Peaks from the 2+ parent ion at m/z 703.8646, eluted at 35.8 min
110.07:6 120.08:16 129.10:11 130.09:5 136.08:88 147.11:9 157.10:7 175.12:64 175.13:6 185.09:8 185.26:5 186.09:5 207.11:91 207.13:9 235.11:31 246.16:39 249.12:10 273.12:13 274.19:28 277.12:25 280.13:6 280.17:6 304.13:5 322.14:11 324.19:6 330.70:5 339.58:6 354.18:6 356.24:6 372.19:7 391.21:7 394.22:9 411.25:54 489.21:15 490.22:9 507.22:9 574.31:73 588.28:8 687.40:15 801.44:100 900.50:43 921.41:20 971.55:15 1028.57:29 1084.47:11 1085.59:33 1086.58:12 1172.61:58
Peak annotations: 175.12 y1 +R, 274.19 y2 +V, 411.25 y3 +H, 574.31 y4 +Y, 687.40 y5 +L, 801.44 y6 +N, 900.50 y7 +V, 971.55 y8 +A, 1028.57 y9 +G, 1085.59 y10 +G, 1172.61 y11 +S, 235.11 b2 +AY, 322.14 b3 +S, 507.22 b6 +GGA, 394.22 y3-NH3, 304.13 b3-H2O, 489.21 b6-H2O, 588.28 b7-H2O, 207.11 a2, 273.12 internal SGGA, 110.07 imm H, 136.08 imm Y
First choice: AYSGGAVNLYHVR (99%)
Modified residues: none; Calculated mass: 1405.7102 Da; Mass error: +3.1 ppm; Share of listed intensity explained: 75%; Cleavages seen: 11 of 12; Protein's organism: Homo sapiens; Measured neutral mass: 1405.715 Da; Stretches of unproven order: A1-Y2

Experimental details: Species of origin: Homo sapiens. Frag. method: HCD.